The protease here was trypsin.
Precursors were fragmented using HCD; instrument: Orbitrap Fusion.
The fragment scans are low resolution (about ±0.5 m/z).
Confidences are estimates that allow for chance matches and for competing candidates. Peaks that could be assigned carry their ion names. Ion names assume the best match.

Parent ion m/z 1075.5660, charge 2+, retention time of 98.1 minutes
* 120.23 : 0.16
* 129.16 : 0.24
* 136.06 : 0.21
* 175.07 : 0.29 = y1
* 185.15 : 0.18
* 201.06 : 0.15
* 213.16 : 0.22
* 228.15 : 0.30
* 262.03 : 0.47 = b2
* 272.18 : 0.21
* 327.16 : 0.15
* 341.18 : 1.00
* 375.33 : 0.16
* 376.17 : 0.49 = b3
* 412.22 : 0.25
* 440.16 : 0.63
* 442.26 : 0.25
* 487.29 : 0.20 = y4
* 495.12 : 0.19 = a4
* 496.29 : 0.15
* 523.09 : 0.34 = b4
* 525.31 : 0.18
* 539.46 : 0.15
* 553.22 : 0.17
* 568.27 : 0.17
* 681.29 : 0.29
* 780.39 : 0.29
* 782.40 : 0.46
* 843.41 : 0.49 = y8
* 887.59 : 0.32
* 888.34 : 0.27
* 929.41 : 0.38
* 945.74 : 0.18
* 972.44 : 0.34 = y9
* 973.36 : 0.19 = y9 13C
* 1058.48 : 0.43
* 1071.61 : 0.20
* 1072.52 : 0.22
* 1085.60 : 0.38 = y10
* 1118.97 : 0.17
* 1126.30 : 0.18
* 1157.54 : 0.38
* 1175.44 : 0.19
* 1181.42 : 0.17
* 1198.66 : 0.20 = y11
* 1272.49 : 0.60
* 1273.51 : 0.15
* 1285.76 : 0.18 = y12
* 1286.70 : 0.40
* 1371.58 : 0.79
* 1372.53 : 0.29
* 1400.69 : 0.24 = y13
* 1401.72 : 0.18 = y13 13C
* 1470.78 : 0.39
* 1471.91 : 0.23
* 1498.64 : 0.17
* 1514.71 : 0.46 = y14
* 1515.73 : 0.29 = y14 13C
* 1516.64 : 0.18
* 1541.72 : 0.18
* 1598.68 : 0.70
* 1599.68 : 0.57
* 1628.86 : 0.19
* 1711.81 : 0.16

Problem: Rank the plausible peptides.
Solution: FNNFINDSLLEGAIDALKR - 99%